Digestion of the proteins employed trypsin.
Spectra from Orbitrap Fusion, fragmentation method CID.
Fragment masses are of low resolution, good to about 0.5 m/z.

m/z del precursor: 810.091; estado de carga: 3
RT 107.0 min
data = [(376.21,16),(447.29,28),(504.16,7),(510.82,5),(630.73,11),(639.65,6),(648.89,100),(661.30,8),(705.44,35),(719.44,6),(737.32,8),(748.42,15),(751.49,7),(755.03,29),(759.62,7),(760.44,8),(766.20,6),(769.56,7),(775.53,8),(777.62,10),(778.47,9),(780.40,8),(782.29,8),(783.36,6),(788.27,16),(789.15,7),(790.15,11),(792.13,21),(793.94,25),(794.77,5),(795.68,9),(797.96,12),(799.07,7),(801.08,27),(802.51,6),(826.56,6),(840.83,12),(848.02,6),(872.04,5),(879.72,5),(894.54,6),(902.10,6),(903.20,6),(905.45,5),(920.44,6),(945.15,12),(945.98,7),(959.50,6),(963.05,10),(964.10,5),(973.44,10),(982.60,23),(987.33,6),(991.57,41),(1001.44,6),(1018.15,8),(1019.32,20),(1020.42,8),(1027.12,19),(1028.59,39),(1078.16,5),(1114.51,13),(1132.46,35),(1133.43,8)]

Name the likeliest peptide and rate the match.
* DSAVMDDSVVIPSHQVSTLAK[+229.1629] (confidence 0.99)

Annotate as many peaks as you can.
y1: 376.21
y2: 447.29
b5: 504.16
y10++: 648.89
y4: 661.30
y11++: 705.44
y5: 748.42
y12++: 755.03
b15-H2O++: 782.29
y13-H2O++: 795.68
b16++: 840.83
y14++: 848.02
y15++: 905.45
b9: 920.44
y16++: 963.05
b19-H2O++: 982.60
b19++: 991.57
b20-H2O++: 1018.15
b10: 1019.32
b10 isotope: 1020.42
b20++: 1027.12
y17++: 1028.59
y18++: 1078.16
b11: 1132.46
b11 isotope: 1133.43

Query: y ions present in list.
y1, y2, y4, y5, y10, y11, y12, y14, y15, y16, y17 and y18.

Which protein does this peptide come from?
Ankyrin-2 (ANK2, Q01484), residues 918 to 938.

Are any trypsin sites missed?
The peptide contains none.